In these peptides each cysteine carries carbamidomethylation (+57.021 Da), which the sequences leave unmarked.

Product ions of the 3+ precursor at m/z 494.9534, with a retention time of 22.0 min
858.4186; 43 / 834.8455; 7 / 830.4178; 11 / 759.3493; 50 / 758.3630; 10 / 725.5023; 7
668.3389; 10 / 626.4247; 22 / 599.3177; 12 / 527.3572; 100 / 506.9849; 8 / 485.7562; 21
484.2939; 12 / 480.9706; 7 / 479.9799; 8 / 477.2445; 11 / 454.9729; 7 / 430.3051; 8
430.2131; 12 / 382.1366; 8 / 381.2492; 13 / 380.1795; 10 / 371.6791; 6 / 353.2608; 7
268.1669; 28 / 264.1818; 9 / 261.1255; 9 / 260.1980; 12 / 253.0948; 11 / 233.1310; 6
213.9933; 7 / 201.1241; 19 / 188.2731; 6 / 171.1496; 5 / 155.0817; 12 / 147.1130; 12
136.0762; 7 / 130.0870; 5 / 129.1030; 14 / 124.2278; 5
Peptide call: DIRVNCVVPGIIK (99%)
Molecular formula: C65H115N19O18S
Theoretical neutral mass: 1481.8388 Da
Error: -0.3 ppm
Share of listed intensity explained: 47%
Taxon: Homo sapiens
Precursor neutral mass: 1481.838 Da
Explained peaks: {"527.3572": "y_5", "268.1669": "internal-PGI", "626.4247": "y_6", "201.1241": "a_2", "129.1030": "y_1-H2O", "381.2492": "internal-PGII", "484.2939": "b_4", "260.1980": "y_2", "147.1130": "y_1", "758.3630": "b_6", "264.1818": "y_5++", "430.3051": "y_4", "725.5023": "y_7", "130.0870": "y_1-NH3"}

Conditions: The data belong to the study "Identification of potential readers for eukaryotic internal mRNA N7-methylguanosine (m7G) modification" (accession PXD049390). The biological source of the sample is Homo sapiens. Experimental condition: strain: HepG2; material: cell lysate; extract: biotinylated RNA probe streptavidin pull-down; fraction: gel band 08. enzyme=trypsin. Mass spectrometer: Orbitrap Fusion Lumos.